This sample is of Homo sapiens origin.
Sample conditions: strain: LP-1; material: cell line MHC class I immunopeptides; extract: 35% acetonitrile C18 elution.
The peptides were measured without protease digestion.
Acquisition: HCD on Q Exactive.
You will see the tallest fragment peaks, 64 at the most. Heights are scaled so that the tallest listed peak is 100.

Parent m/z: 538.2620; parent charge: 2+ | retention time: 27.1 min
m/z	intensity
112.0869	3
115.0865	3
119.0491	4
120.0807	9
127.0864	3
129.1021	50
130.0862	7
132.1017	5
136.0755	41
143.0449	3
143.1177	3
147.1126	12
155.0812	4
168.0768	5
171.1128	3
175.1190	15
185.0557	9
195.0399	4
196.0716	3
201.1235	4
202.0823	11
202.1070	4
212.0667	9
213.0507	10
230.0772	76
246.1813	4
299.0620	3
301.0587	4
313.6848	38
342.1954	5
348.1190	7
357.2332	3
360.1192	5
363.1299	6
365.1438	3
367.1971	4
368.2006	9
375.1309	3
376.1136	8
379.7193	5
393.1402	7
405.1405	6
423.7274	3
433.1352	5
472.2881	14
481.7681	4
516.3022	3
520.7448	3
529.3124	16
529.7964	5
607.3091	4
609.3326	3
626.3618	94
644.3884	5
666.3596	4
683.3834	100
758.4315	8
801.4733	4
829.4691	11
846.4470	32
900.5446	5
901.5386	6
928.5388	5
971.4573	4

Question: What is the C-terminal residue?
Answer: Arginine [R].

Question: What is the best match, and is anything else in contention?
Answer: DNYGPGPSLR (confidence 0.99)

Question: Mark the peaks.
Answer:
683.3834	y7
626.3618	y6
230.0772	b2
136.0755	imm. Y
313.6848	y6(2+)
846.4470	y8
529.3124	y5
175.1190	y1
472.2881	y4
202.0823	a2
213.0507	b2-17
212.0667	b2-18
376.1136	b3-17
393.1402	b3
433.1352	b4-17
342.1954	y7(2+)
155.0812	GP internal
666.3596	y7-17
201.1235	SL internal
112.0869	imm. R-17
609.3326	y6-17
375.1309	b3-18
127.0864	GP-28 internal
365.1438	a3
423.7274	y8(2+)

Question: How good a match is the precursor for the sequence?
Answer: Expected m/z 538.2620; deviation 0.0 ppm.